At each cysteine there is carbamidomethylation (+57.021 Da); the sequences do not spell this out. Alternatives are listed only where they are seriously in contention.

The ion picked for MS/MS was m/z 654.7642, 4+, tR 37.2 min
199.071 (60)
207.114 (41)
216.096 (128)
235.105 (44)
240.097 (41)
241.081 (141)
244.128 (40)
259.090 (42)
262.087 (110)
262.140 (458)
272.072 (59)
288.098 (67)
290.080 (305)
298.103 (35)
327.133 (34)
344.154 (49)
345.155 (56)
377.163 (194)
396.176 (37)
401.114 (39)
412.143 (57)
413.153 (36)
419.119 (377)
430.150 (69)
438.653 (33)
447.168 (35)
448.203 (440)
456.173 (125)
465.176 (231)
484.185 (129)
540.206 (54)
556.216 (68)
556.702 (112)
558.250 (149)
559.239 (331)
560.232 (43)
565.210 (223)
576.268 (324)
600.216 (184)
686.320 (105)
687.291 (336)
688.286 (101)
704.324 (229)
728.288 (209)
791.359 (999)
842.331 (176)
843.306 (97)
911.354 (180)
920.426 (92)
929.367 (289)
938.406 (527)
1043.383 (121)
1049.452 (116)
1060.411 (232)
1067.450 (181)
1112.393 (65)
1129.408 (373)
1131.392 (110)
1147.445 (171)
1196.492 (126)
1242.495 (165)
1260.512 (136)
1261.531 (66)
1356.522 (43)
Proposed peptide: STCHNQNSMSICEEFSQQADDK
Assignment confidence: firm, 99%
Chemical formula: C102H158N32O43S3
Calculated monoisotopic mass: 2615.0323 Da
Mass error: -1.7 ppm
Explained intensity: 83%
Protein's organism: Mus musculus
Precursor neutral mass: 2615.028 Da
Order taken from the database: S1-N5, D21-K22
What each peak is: 262.140 -> y2, 377.163 -> y3, 448.203 -> y4, 576.268 -> y5, 704.324 -> y6, 791.359 -> y7, 396.176 -> y7 2+, 938.406 -> y8, 1067.450 -> y9, 1196.492 -> y10, 1356.522 -> y11, 600.216 -> b5, 728.288 -> b6, 842.331 -> b7, 929.367 -> b8, 465.176 -> b8 2+, 1060.411 -> b9, 1147.445 -> b10, 1260.512 -> b11, 244.128 -> y2-H2O, 216.096 -> y4-NH3 2+, 558.250 -> y5-H2O, 559.239 -> y5-NH3, 686.320 -> y6-H2O, 687.291 -> y6-NH3, 344.154 -> y6-NH3 2+, 920.426 -> y8-H2O, 1049.452 -> y9-H2O, 413.153 -> b7-NH3 2+, 911.354 -> b8-H2O, 456.173 -> b8-H2O 2+, 1043.383 -> b9-NH3, 1129.408 -> b10-H2O, 565.210 -> b10-H2O 2+, 1242.495 -> b11-H2O, 241.081 -> EE-H2O internal, 259.090 -> EE internal, 262.087 -> TC internal, 272.072 -> CE-H2O internal, 290.080 -> CE internal, 412.143 -> CHN internal

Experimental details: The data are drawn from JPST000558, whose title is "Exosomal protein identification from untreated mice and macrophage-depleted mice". The sample was sourced from Mus musculus. The study asks which proteins on plasma-derived exosomes may relate to exosome clearance, which is delayed in mice lacking macrophages. Exosomes from the plasma of macrophage-depleted mice and of untreated control mice were compared by proteomics, with three samples per group. Recorded for this sample: material: plasma-derived exosomes; treatment: untreated. Peptides were produced with trypsin as the protease. Instrument | Q Exactive.